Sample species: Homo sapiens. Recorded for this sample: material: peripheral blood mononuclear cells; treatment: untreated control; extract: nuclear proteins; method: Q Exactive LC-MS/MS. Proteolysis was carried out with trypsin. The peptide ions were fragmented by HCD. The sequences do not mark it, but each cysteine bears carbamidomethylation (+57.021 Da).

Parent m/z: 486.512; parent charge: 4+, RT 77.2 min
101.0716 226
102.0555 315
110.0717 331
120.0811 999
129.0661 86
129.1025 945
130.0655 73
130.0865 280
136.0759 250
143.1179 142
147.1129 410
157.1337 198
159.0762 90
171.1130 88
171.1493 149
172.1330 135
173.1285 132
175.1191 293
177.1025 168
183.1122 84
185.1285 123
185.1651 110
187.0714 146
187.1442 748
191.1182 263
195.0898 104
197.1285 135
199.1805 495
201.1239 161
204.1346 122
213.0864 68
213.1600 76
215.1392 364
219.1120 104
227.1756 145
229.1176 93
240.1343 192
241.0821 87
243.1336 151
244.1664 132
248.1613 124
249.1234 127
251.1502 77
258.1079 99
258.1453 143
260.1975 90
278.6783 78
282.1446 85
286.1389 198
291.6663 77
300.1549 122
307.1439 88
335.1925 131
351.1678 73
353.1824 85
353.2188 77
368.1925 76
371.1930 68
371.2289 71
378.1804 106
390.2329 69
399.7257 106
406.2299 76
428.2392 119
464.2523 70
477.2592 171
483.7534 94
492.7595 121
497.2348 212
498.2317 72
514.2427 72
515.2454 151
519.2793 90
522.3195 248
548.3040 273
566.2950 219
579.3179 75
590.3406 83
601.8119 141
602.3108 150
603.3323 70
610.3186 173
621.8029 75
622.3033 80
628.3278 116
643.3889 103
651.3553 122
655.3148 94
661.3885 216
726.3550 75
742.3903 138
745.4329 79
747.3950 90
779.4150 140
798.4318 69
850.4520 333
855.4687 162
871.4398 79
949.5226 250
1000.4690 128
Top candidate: EKQEILAFEGHLAAASTK
Confidence: 0.99
Modifications: none | Chemical formula: C86H139N23O28 | Monoisotopic mass: 1942.0160 Da | Cleavages seen: 15 of 17 | Protein: Integrator complex subunit 1 (INTS1, Q8N201) | Residues: 802-819 | Observed mass: 1942.019 Da
Assignments: 101.0716 (Q immonium); 102.0555 (a1); 110.0717 (H immonium); 120.0811 (F immonium); 129.1025 (y1-H2O); 130.0865 (y1-NH3); 147.1129 (y1); 240.1343 (b2-H2O); 248.1613 (y2); 249.1234 (b4-H2O 2+); 258.1453 (b2); 335.1925 (y3); 353.1824 (int QEI-H2O); 368.1925 (b3-H2O); 371.1930 (int QEI); 399.7257 (y8 2+); 406.2299 (y4); 428.2392 (y9 2+); 483.7534 (y10-H2O 2+); 492.7595 (y10 2+); 497.2348 (b4-H2O); 515.2454 (b4); 548.3040 (y6); 566.2950 (y11 2+); 601.8119 (y12 2+); 602.3108 (y12 2+ isotope); 610.3186 (b5-H2O); 628.3278 (b5); 661.3885 (y7); 779.4150 (y15 2+); 855.4687 (y9)